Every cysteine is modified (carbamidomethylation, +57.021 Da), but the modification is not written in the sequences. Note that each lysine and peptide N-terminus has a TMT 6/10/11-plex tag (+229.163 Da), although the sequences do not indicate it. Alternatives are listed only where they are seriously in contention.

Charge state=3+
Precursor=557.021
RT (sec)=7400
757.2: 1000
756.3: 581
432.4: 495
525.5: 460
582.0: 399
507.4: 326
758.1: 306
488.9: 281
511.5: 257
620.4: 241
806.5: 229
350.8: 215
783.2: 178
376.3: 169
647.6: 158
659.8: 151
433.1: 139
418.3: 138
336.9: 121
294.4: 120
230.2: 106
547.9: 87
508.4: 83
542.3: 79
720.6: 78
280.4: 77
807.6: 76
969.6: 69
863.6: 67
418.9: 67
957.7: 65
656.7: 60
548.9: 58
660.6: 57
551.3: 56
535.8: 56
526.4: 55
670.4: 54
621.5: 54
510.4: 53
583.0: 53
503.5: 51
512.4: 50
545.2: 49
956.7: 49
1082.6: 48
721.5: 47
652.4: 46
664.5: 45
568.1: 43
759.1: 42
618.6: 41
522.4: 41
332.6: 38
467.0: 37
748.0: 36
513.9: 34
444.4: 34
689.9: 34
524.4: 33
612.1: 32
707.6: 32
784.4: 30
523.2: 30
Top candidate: KLYWLMK (very high)
Matched peaks: 432.4 -> b3++, 525.5 -> b4++, 582.0 -> b5++, 507.4 -> y2, 620.4 -> y3, 806.5 -> y4, 350.8 -> b2++, 376.3 -> y1, 647.6 -> b6++, 294.4 -> b1++, 508.4 -> y2 isotope, 807.6 -> y4 isotope, 969.6 -> y5, 863.6 -> b3, 621.5 -> y3 isotope, 1082.6 -> y6

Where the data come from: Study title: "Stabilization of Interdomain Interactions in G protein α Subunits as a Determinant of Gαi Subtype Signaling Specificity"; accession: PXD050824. The sample is from Homo sapiens. Digestion of the proteins employed trypsin. The instrument was Orbitrap Fusion, and the fragmentation method was CID. The fragment scans are low resolution (about ±0.5 m/z).